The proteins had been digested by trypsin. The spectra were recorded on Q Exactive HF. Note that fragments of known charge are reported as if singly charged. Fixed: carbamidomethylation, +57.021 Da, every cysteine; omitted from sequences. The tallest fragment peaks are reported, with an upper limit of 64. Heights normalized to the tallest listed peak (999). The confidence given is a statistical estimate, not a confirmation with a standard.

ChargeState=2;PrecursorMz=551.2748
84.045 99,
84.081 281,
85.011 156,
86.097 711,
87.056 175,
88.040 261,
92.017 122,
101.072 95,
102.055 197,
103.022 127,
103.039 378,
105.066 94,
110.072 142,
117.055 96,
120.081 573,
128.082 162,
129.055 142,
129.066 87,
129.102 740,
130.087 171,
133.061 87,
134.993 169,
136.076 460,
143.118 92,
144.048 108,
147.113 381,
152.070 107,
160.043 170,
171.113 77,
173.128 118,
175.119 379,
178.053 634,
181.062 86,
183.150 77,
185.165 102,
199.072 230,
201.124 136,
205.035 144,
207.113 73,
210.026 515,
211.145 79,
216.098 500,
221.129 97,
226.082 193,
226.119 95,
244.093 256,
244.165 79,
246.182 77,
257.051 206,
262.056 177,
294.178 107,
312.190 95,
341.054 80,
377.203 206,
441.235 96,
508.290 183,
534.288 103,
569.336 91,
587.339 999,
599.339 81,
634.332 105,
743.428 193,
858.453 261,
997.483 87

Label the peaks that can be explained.
y1 147.113
y3 377.203
y5 587.339
y7 743.428
y8 858.453
b2 244.093
y1-H2O 129.102
y1-NH3 130.087
b2-H2O 226.082
a1 87.056
a2 216.098
internal PLT-H2O 294.178
internal PLT 312.190
internal PLTE 441.235
imm E-H2O 84.045
imm K-NH3 84.081
imm L/I 86.097
imm D 88.040
imm E 102.055

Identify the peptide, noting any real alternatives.
NEDGVPLTEK - 99%

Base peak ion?
For m/z 587.339, the assignment is y5: the last 5 residues (PLTEK), charge 1+.

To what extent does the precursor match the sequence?
Since the calculated m/z is 551.2748, the error works out to +0.1 ppm.